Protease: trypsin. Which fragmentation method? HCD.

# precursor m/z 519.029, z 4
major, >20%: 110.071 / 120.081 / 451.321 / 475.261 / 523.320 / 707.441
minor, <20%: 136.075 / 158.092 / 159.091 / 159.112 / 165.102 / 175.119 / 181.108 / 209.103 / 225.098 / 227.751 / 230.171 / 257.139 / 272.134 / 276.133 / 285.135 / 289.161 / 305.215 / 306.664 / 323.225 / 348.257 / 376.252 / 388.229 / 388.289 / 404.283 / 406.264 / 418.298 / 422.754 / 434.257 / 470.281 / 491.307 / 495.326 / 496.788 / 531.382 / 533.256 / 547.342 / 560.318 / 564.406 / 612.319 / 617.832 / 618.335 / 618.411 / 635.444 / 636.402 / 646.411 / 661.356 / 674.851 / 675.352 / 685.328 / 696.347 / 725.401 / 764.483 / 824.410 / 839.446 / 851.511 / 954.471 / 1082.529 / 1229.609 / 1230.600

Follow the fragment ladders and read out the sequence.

Precursor m/z 519.029 at 4+ works out to 2072.087 Da neutral mass.

From the C-terminus, the y series, with water plus one proton (19.018) as its origin:
y1 175.119: +156.101 = R
y2 289.161: +114.042 = N
y3 388.229: +99.068 = V
y4 475.261: +87.032 = S
y5 612.319: +137.058 = H
y6 725.401: +113.082 = L/I
y7 839.446: +114.045 = N
y8 954.471: +115.025 = D
y9 1082.529: +128.058 = Q
y10 1229.609: +147.080 = F
Subtracting the last y ion from MH+: 843.49 = a gap (residues unknown)

b-ion ladder, read starting at the N-terminus, from a single proton (1.007):
b1 376.252: +375.245 = A with the terminal +304.21
b2 523.320: +147.068 = F
b3 636.402: +113.082 = L/I
b4 707.441: +71.039 = A

The complement of y 1229.609 lies 137.05 from b 707.441: H

The spectrum matches [TMTpro]-AFIAHFQDNLHSVNR, whose calculated mass is 2072.088 Da. Note that the steps do not separate L from I.

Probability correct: 0.99
Interpreted peaks: 175.119 [y1]; 289.161 [y2]; 388.229 [y3]; 475.261 [y4]; 612.319 [y5]; 306.664 [y5++]; 725.401 [y6]; 839.446 [y7]; 954.471 [y8]; 1082.529 [y9]; 1229.609 [y10]; 376.252 [b1]; 523.320 [b2]; 636.402 [b3]; 707.441 [b4]; 422.754 [b5++]; 560.318 [b7++]; 617.832 [b8++]; 674.851 [b9++]; 158.092 [y1-NH3]; 272.134 [y2-NH3]; 533.256 [y9-NH3++]; 348.257 [a1]; 495.326 [a2]; 181.108 [internal AH-CO]; 209.103 [internal AH]; 225.098 [internal HS]; 257.139 [internal HF-CO]; 276.133 [internal FQ]; 285.135 [internal HF]; 110.071 [imm(H)]; 120.081 [imm(F)]; 305.215 [whole tag]; 618.335 [b8++ iso1]; 675.352 [b9++ iso1]